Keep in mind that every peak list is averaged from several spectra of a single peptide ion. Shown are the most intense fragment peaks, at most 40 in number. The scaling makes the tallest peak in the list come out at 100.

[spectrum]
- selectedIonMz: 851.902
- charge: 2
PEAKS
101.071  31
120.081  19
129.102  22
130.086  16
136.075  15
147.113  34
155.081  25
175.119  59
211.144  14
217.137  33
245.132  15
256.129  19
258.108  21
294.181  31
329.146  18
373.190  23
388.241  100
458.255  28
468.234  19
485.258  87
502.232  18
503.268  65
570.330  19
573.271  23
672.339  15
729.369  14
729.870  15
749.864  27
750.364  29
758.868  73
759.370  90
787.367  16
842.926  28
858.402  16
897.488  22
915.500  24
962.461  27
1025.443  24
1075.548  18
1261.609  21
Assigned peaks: 147.113 is y(1)+ +K, 294.181 is y(2)+ +F, 570.330 is y(4)+ +YL, 962.461 is y(7)+ +NYD, 1075.548 is y(8)+ +I, 1261.609 is y(10)+ +GE, 758.868 is y(13)++ +PGT, 129.102 is y(1)-H2O+, 130.086 is y(1)-NH3+, 749.864 is y(13)-H2O++, 750.364 is y(13)-NH3++, 256.129 is a(3)+, 120.081 is F immonium, 136.075 is Y immonium, 759.370 is y(13)++ isotope
Possible peptides:
  GEPGTGEINYDYLFK [99%]
Modifications: none
Theoretical neutral mass: 1701.7886 Da
Share of listed intensity explained: 38%
Protein: Hydroxypyruvate isomerase (hyi, P30147)
Protein positions: 212-226
Residues whose order the peaks leave open: G1-E2, P3-T5, G6-E7, N9-D11, Y12-L13

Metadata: Sample organism: Escherichia coli. The fragmentation method was HCD.